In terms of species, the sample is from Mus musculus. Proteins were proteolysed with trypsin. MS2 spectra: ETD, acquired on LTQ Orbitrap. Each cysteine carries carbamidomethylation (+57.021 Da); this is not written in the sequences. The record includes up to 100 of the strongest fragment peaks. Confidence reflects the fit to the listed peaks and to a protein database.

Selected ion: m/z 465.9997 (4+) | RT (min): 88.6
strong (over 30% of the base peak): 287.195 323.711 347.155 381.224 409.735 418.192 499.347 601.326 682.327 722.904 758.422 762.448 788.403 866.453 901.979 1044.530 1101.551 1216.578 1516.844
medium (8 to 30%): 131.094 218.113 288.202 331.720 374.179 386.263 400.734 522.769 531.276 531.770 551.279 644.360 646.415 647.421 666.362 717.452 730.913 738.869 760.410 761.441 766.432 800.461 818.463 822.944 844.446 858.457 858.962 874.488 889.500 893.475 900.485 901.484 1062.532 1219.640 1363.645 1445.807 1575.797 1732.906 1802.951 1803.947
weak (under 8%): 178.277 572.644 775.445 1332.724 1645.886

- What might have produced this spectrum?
  EAEALLREDGDFLVRK (confidence 0.99)

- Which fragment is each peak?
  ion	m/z
c_15²⁺	866.453
c_10	1101.551
z_13²⁺	758.422
z_6²⁺	381.224
c_3	347.155
z_2	287.195
c_14²⁺	788.403
c_12²⁺	682.327
z_12²⁺	722.904
z_4	499.347
z_5²⁺	323.711
z_6+H	762.448
c_11	1216.578
c_9	1044.530
z_7²⁺	409.735
c_4	418.192
z_13+H	1516.844
z_1	131.094
c_6	644.360
z_14²⁺	822.944
c_7	800.461
z_9²⁺	531.770
c_10²⁺	551.279
z_6	761.441
z_5+H	647.421
z_5	646.415
z_7	818.463
z_11²⁺	666.362
c_14	1575.797
c_5	531.276
c_9²⁺	522.769
z_9	1062.532
c_2	218.113
c_12	1363.645
z_12+H	1445.807
z_3	386.263
c_7²⁺	400.734
z_15²⁺ iso1	858.962
z_10+H	1219.640
c_13²⁺	738.869
z_2+H	288.202
z_15²⁺	858.457
z_11+H	1332.724
z_15³⁺	572.644
z_14+H	1645.886

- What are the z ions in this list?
  z1, z2, z3, z4, z5, z6, z7, z9, z11, z12, z13, z14 and z15.

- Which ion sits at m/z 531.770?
  At m/z 531.770: z_9²⁺, corresponding to the last 9 residues (EDGDFLVRK), charge 2+.